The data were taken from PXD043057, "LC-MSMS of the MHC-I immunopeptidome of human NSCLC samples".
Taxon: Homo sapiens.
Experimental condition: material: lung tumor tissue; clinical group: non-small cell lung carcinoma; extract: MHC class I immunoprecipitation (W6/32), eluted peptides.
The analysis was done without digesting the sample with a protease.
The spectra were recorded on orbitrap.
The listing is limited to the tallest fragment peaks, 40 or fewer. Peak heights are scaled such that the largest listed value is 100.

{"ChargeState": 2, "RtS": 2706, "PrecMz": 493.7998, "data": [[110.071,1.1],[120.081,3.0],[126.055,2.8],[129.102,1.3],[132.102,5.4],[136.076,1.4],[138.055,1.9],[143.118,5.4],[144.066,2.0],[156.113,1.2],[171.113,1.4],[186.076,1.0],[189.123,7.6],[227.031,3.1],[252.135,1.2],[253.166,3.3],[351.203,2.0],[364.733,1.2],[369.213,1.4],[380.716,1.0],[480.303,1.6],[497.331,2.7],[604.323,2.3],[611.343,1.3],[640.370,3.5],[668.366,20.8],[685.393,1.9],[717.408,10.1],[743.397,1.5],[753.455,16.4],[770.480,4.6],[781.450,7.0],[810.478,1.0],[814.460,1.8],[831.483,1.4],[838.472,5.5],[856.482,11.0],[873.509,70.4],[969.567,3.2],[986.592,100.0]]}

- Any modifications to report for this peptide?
  Negative.

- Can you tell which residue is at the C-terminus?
  Leucine or isoleucine, L/I.

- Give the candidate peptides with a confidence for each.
  IRARMGIGL 0.99

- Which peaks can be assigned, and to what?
  prec 986.592, y8 873.509, b6-17 668.366, y8-17 856.482, y7 717.408, y2 189.123, b7-17 781.450, b8-17 838.472, y1 132.102, b2-17 253.166, b4 497.331, b6 685.393, b4-17 480.303, y2-18 171.113, b5-17 611.343